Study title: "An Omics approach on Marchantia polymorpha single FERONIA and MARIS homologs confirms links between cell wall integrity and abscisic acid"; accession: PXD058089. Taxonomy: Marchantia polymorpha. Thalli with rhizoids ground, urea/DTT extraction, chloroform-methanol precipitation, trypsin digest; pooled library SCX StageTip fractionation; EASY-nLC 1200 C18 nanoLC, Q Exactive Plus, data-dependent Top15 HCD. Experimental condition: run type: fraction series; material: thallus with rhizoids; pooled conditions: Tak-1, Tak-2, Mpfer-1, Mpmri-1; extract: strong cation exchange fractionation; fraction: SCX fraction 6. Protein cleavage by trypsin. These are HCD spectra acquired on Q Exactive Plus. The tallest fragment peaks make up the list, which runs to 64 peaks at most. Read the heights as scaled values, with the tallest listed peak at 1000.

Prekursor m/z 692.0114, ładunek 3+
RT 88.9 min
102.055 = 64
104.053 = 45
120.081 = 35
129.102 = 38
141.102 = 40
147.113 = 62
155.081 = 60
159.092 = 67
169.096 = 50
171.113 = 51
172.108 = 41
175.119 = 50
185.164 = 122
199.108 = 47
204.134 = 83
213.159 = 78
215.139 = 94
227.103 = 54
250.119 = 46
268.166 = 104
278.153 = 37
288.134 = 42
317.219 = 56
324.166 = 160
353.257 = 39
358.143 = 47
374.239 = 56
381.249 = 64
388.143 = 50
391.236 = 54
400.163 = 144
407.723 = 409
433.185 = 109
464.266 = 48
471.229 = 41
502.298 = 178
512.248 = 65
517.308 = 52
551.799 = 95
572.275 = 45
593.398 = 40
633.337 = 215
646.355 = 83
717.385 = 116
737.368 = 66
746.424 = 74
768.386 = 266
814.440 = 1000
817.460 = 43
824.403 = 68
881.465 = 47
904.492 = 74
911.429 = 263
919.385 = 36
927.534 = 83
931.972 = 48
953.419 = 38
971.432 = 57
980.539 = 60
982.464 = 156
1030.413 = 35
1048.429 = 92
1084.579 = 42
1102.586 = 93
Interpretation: EITWMEEEVLPAEQTLR (prob. 99%)
Calculated mass: 2073.0089 Da
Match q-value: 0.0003
Order not fixed by the main ion series: E1-E7, Q14-L16
Ion assignments: 175.12 (y1); 517.31 (y4); 646.36 (y5); 717.39 (y6); 814.44 (y7); 407.72 (y7²⁺); 927.53 (y8); 464.27 (y8²⁺); 919.39 (b7); 1048.43 (b8); 512.25 (b4-H2O); 1030.41 (b8-H2O); 102.06 (a1); 215.14 (a2); 381.25 (internal-VLPA); 104.05 (immonium M); 159.09 (immonium W)
Likely also present: GGPGMPEMLTPTSAIMGAGLGK, charge 3, m/z 691.68; its peaks: 147.11 (y1); 204.13 (y2); 317.22 (y3); 374.24 (y4); 400.16 (b5); 502.30 (y6); 633.34 (y7); 746.42 (y8); 817.46 (y9); 904.49 (y10); 971.43 (b10); 1102.59 (y12)